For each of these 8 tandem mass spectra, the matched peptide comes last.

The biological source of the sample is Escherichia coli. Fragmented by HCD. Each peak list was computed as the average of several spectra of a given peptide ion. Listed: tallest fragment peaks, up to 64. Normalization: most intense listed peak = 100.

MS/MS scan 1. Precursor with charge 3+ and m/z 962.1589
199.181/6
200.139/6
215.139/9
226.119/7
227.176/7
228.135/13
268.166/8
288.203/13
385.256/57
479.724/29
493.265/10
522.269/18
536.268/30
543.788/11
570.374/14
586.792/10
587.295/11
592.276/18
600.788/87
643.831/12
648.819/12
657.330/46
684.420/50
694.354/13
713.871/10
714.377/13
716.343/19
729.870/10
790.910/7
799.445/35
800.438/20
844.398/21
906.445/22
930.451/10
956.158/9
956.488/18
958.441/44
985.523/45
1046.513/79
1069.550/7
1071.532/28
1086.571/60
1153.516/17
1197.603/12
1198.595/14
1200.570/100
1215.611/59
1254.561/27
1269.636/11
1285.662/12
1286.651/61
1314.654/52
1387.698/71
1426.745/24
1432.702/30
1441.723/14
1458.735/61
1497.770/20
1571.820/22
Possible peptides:
#1 IADRMEQNLELLATAETWDNGKPIR (near certain)
Backbone bonds with an ion: 18 of 24
Order not shown by the fragments: I1-M5, G21-K22, I24-R25
Ions assigned:
199.181/6 int(LL-CO)
200.139/6 int(NL-CO)
215.139/9 ?
226.119/7 ?
227.176/7 int(LL)
228.135/13 int(NL)
268.166/8 ?
288.203/13 y2+
385.256/57 y3+
479.724/29 b8++
493.265/10 y8++
522.269/18 ?
536.268/30 b9++
543.788/11 y9++
570.374/14 y5+
586.792/10 ?
587.295/11 b5+
592.276/18 b10-NH3++
600.788/87 b10++
643.831/12 y11++
648.819/12 b11-NH3++
657.330/46 b11++
684.420/50 y6+
694.354/13 y12++
713.871/10 b12++
714.377/13 b12++ isotope
716.343/19 b6+
729.870/10 y13++
790.910/7 b14-H2O++
799.445/35 y7+
800.438/20 y7+ isotope
844.398/21 b7+
906.445/22 ?
930.451/10 a8+
956.158/9 precursor-H2O+++
956.488/18 precursor-NH3+++
958.441/44 b8+
985.523/45 y8+
1046.513/79 ?
1069.550/7 y9-NH3+
1071.532/28 b9+
1086.571/60 y9+
1153.516/17 ?
1197.603/12 y10-H2O+
1198.595/14 y10-NH3+
1200.570/100 b10+
1215.611/59 y10+
1254.561/27 ?
1269.636/11 y11-NH3+
1285.662/12 ?
1286.651/61 y11+
1314.654/52 ?
1387.698/71 y12+
1426.745/24 b12+
1432.702/30 ?
1441.723/14 ?
1458.735/61 y13+
1497.770/20 b13+
1571.820/22 y14+

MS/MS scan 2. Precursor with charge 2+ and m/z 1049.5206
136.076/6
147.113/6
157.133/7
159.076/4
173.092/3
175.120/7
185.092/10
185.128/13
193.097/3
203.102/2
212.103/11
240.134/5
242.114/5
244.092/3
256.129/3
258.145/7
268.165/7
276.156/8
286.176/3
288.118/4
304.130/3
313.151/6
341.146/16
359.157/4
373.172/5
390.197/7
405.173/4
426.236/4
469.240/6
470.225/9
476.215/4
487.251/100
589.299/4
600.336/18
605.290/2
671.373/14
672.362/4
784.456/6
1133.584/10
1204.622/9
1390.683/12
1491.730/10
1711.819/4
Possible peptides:
#1 IATTGYTGEAGYEIALPNEK (near certain)
Backbone bonds with an ion: 14 of 19
Order not shown by the fragments: I1-A2, G5-Y6, G8-E9, G11-E13
Ions assigned:
136.076/6 imm Y
147.113/6 y1+
157.133/7 a2+
159.076/4 int(TG)
173.092/3 int(AT)
175.120/7 ?
185.092/10 int(TT-H2O)
185.128/13 b2+
193.097/3 ?
203.102/2 int(TT)
212.103/11 int(PN)
240.134/5 ?
242.114/5 ?
244.092/3 int(NE)
256.129/3 ?
258.145/7 y2-H2O+
268.165/7 b3-H2O+
276.156/8 y2+
286.176/3 b3+
288.118/4 int(TGE)
304.130/3 ?
313.151/6 ?
341.146/16 int(PNE)
359.157/4 int(TGEA)
373.172/5 y3-NH3+
390.197/7 y3+
405.173/4 ?
426.236/4 b5-H2O+
469.240/6 y4-H2O+
470.225/9 y4-NH3+
476.215/4 ?
487.251/100 y4+
589.299/4 b6-H2O+
600.336/18 y5+
605.290/2 ?
671.373/14 y6+
672.362/4 ?
784.456/6 y7+
1133.584/10 y10+
1204.622/9 y11+
1390.683/12 y13+
1491.730/10 y14+
1711.819/4 y16+

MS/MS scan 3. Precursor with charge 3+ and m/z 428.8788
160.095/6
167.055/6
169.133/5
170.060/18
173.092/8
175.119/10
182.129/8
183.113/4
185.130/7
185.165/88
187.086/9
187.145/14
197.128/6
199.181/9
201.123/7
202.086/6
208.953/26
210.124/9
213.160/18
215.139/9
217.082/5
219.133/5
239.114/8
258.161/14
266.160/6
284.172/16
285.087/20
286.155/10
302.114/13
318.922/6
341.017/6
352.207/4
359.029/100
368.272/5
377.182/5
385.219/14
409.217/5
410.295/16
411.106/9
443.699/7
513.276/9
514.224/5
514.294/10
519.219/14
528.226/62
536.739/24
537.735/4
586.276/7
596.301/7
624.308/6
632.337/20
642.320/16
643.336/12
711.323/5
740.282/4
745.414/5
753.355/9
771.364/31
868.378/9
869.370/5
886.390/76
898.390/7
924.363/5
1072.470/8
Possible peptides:
#1 IVWDEEQTHK (near certain)
Backbone bonds with an ion: 8 of 9
Order not shown by the fragments: H9-K10
Ions assigned:
160.095/6 ?
167.055/6 ?
169.133/5 ?
170.060/18 ?
173.092/8 ?
175.119/10 ?
182.129/8 ?
183.113/4 ?
185.130/7 ?
185.165/88 a2+
187.086/9 ?
187.145/14 ?
197.128/6 ?
199.181/9 ?
201.123/7 ?
202.086/6 ?
208.953/26 ?
210.124/9 ?
213.160/18 b2+
215.139/9 ?
217.082/5 ?
219.133/5 ?
239.114/8 int(TH)
258.161/14 int(VW-CO)
266.160/6 y2-H2O+
284.172/16 y2+
285.087/20 ?
286.155/10 int(VW)
302.114/13 int(WD)
318.922/6 ?
341.017/6 ?
352.207/4 ?
359.029/100 ?
368.272/5 ?
377.182/5 y6-H2O++
385.219/14 y3+
409.217/5 ?
410.295/16 ?
411.106/9 ?
443.699/7 y7++
513.276/9 y4+
514.224/5 ?
514.294/10 ?
519.219/14 ?
528.226/62 y8-NH3++
536.739/24 y8++
537.735/4 ?
586.276/7 y9++
596.301/7 ?
624.308/6 y5-H2O+
632.337/20 ?
642.320/16 y5+
643.336/12 ?
711.323/5 ?
740.282/4 ?
745.414/5 ?
753.355/9 y6-H2O+
771.364/31 y6+
868.378/9 y7-H2O+
869.370/5 y7-NH3+
886.390/76 y7+
898.390/7 ?
924.363/5 ?
1072.470/8 y8+

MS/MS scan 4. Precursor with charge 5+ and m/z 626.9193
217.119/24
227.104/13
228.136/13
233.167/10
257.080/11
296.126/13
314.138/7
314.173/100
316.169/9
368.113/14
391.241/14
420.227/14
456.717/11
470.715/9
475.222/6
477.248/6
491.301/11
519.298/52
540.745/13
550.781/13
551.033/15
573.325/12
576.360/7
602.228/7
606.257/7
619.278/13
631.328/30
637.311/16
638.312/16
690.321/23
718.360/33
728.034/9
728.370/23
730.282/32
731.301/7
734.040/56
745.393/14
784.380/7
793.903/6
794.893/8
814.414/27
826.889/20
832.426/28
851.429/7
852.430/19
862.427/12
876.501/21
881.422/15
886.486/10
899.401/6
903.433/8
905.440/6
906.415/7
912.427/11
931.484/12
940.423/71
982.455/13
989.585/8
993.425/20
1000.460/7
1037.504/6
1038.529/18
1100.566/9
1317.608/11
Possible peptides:
#1 KAGYVPESVPLEHHMFGMMLGKDGKPFK (very likely)
Backbone bonds with an ion: 11 of 27
Order not shown by the fragments: K1-Y4, P6-E7, P10-H13, M15-M19, G21-D23, G24-K25, P26-K28
Ions assigned:
217.119/24 ?
227.104/13 ?
228.136/13 ?
233.167/10 ?
257.080/11 ?
296.126/13 int(PES-H2O)
314.138/7 int(PES)
314.173/100 ?
316.169/9 ?
368.113/14 ?
391.241/14 y3+
420.227/14 b4+
456.717/11 ?
470.715/9 ?
475.222/6 ?
477.248/6 int(PLEH)
491.301/11 a5+
519.298/52 b5+
540.745/13 ?
550.781/13 ?
551.033/15 ?
573.325/12 ?
576.360/7 y5+
602.228/7 ?
606.257/7 ?
619.278/13 ?
631.328/30 ?
637.311/16 ?
638.312/16 ?
690.321/23 ?
718.360/33 ?
728.034/9 ?
728.370/23 ?
730.282/32 ?
731.301/7 ?
734.040/56 y19+++
745.393/14 b7+
784.380/7 ?
793.903/6 y14++
794.893/8 ?
814.414/27 b8-H2O+
826.889/20 ?
832.426/28 b8+
851.429/7 ?
852.430/19 b23+++
862.427/12 y15++
876.501/21 y8+
881.422/15 ?
886.486/10 ?
899.401/6 ?
903.433/8 b16-NH3++
905.440/6 ?
906.415/7 ?
912.427/11 ?
931.484/12 b9+
940.423/71 ?
982.455/13 ?
989.585/8 y9+
993.425/20 ?
1000.460/7 ?
1037.504/6 ?
1038.529/18 ?
1100.566/9 y19++
1317.608/11 ?

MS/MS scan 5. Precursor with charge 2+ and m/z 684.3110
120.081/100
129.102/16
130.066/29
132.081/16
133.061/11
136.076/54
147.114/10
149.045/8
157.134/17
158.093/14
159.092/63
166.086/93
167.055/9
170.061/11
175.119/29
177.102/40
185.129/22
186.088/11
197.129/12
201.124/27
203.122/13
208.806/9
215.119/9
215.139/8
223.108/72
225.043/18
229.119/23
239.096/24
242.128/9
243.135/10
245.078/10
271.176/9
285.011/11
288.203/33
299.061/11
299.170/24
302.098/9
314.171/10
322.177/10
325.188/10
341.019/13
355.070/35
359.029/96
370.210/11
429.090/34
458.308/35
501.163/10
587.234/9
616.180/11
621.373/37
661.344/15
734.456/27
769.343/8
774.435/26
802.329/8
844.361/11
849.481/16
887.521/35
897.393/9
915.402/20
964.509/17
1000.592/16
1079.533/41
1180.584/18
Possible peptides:
#1 IDVDEGASGAMVGF (very likely)
Backbone bonds with an ion: 6 of 13
Order not shown by the fragments: I1-D2, V3-G9
Ions assigned:
120.081/100 imm F
129.102/16 ?
130.066/29 ?
132.081/16 ?
133.061/11 ?
136.076/54 ?
147.114/10 ?
149.045/8 ?
157.134/17 ?
158.093/14 ?
159.092/63 ?
166.086/93 y1+
167.055/9 ?
170.061/11 ?
175.119/29 ?
177.102/40 ?
185.129/22 ?
186.088/11 ?
197.129/12 ?
201.124/27 a2+
203.122/13 ?
208.806/9 ?
215.119/9 ?
215.139/8 ?
223.108/72 y2+
225.043/18 ?
229.119/23 b2+
239.096/24 ?
242.128/9 ?
243.135/10 ?
245.078/10 ?
271.176/9 ?
285.011/11 ?
288.203/33 ?
299.061/11 ?
299.170/24 ?
302.098/9 int(DEG)
314.171/10 ?
322.177/10 y3+
325.188/10 ?
341.019/13 ?
355.070/35 ?
359.029/96 ?
370.210/11 ?
429.090/34 ?
458.308/35 ?
501.163/10 ?
587.234/9 ?
616.180/11 ?
621.373/37 ?
661.344/15 ?
734.456/27 ?
769.343/8 b8-H2O+
774.435/26 ?
802.329/8 ?
844.361/11 b9+
849.481/16 ?
887.521/35 ?
897.393/9 b10-H2O+
915.402/20 b10+
964.509/17 ?
1000.592/16 ?
1079.533/41 ?
1180.584/18 ?

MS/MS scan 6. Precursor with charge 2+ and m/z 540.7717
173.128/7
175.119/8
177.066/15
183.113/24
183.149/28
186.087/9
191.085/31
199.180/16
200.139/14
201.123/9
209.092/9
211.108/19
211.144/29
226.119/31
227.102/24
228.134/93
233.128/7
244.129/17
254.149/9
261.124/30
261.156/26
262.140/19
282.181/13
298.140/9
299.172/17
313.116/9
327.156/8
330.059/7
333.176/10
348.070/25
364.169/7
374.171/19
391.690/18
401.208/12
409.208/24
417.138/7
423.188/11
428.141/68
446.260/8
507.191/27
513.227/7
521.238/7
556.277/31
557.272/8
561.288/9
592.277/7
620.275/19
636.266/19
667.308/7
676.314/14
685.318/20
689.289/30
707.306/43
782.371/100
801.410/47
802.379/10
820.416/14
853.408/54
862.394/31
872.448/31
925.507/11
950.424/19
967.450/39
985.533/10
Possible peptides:
#1 INAPEFFDK (near certain)
Backbone bonds with an ion: 7 of 8
Order not shown by the fragments: D8-K9
Ions assigned:
173.128/7 ?
175.119/8 ?
177.066/15 ?
183.113/24 ?
183.149/28 ?
186.087/9 int(NA)
191.085/31 ?
199.180/16 ?
200.139/14 a2+
201.123/9 ?
209.092/9 int(PE-H2O)
211.108/19 b2-NH3+
211.144/29 ?
226.119/31 ?
227.102/24 int(PE)
228.134/93 b2+
233.128/7 ?
244.129/17 y2-H2O+
254.149/9 ?
261.124/30 ?
261.156/26 ?
262.140/19 y2+
282.181/13 ?
298.140/9 int(APE)
299.172/17 b3+
313.116/9 ?
327.156/8 ?
330.059/7 ?
333.176/10 ?
348.070/25 ?
364.169/7 ?
374.171/19 int(PEF)
391.690/18 y6++
401.208/12 ?
409.208/24 y3+
417.138/7 ?
423.188/11 ?
428.141/68 ?
446.260/8 ?
507.191/27 ?
513.227/7 ?
521.238/7 int(PEFF)
556.277/31 y4+
557.272/8 y4+ isotope
561.288/9 ?
592.277/7 ?
620.275/19 ?
636.266/19 int(PEFFD)
667.308/7 y5-H2O+
676.314/14 ?
685.318/20 y5+
689.289/30 ?
707.306/43 ?
782.371/100 y6+
801.410/47 ?
802.379/10 b7-NH3+
820.416/14 ?
853.408/54 y7+
862.394/31 ?
872.448/31 ?
925.507/11 ?
950.424/19 y8-NH3+
967.450/39 y8+
985.533/10 ?

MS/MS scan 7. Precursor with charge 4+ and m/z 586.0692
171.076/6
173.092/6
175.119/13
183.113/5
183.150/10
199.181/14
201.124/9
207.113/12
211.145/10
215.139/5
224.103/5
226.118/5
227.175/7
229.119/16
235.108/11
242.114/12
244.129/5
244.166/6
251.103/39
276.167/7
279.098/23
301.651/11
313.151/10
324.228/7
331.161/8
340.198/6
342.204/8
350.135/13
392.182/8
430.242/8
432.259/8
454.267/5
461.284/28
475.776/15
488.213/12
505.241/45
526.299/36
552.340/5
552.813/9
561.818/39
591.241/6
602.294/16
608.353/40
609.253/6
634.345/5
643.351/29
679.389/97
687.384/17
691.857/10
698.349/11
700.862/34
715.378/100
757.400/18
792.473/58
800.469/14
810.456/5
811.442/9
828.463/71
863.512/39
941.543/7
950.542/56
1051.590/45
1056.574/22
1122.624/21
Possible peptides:
#1 KDNFPLLLDYATSAIAFGKTR (near certain)
Backbone bonds with an ion: 17 of 20
Order not shown by the fragments: K1-D2, N3-F4, G18-K19
Ions assigned:
171.076/6 b3-NH3++
173.092/6 int(AT)
175.119/13 y1+
183.113/5 ?
183.150/10 int(PL-CO)
199.181/14 int(LL-CO)
201.124/9 int(LD-CO)
207.113/12 int(YA-CO)
211.145/10 int(PL)
215.139/5 ?
224.103/5 ?
226.118/5 b2-H2O+
227.175/7 int(LL)
229.119/16 int(LD)
235.108/11 int(YA)
242.114/12 ?
244.129/5 b2+
244.166/6 ?
251.103/39 int(DY-CO)
276.167/7 y2+
279.098/23 int(DY)
301.651/11 b5++
313.151/10 ?
324.228/7 int(PLL)
331.161/8 int(ATSA)
340.198/6 y6++
342.204/8 int(LLD)
350.135/13 int(DYA)
392.182/8 int(LDY)
430.242/8 ?
432.259/8 y8++
454.267/5 ?
461.284/28 y4+
475.776/15 y9++
488.213/12 b4-NH3+
505.241/45 b4+
526.299/36 y10++
552.340/5 int(PLLLD)
552.813/9 y11-H2O++
561.818/39 y11++
591.241/6 ?
602.294/16 b5+
608.353/40 y5+
609.253/6 ?
634.345/5 y12-H2O++
643.351/29 y12++
679.389/97 y6+
687.384/17 a6+
691.857/10 y13-H2O++
698.349/11 b6-NH3+
700.862/34 y13++
715.378/100 b6+
757.400/18 y14++
792.473/58 y7+
800.469/14 a7+
810.456/5 b7-H2O+
811.442/9 b7-NH3+
828.463/71 b7+
863.512/39 y8+
941.543/7 b8+
950.542/56 y9+
1051.590/45 y10+
1056.574/22 b9+
1122.624/21 y11+

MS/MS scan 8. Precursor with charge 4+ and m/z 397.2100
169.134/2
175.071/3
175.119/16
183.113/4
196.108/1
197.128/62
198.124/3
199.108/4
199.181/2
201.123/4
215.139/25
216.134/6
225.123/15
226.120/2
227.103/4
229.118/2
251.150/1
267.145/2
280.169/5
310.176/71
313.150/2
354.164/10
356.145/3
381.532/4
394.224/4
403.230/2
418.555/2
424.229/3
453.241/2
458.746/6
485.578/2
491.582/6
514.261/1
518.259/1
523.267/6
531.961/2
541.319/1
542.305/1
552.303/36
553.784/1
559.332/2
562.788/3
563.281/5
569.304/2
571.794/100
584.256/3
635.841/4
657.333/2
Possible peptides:
#1 IDSKPEELDRLDR (near certain)
Backbone bonds with an ion: 10 of 12
Order not shown by the fragments: L8-D9, L11-D12
Ions assigned:
169.134/2 ?
175.071/3 ?
175.119/16 y1+
183.113/4 ?
196.108/1 ?
197.128/62 ?
198.124/3 int(SK-H2O)
199.108/4 int(PE-CO)
199.181/2 ?
201.123/4 a2+
215.139/25 ?
216.134/6 int(SK)
225.123/15 ?
226.120/2 ?
227.103/4 int(PE)
229.118/2 b2+
251.150/1 ?
267.145/2 ?
280.169/5 y4++
310.176/71 ?
313.150/2 ?
354.164/10 ?
356.145/3 int(PEE)
381.532/4 y9+++
394.224/4 y6++
403.230/2 y3+
418.555/2 ?
424.229/3 y10+++
453.241/2 y11+++
458.746/6 y7++
485.578/2 ?
491.582/6 y12+++
514.261/1 int(ELDR)
518.259/1 ?
523.267/6 y8++
531.961/2 ?
541.319/1 y4-H2O+
542.305/1 y4-NH3+
552.303/36 ?
553.784/1 ?
559.332/2 y4+
562.788/3 y9-H2O++
563.281/5 y9-NH3++
569.304/2 ?
571.794/100 y9++
584.256/3 int(PEELD)
635.841/4 y10++
657.333/2 y5-NH3+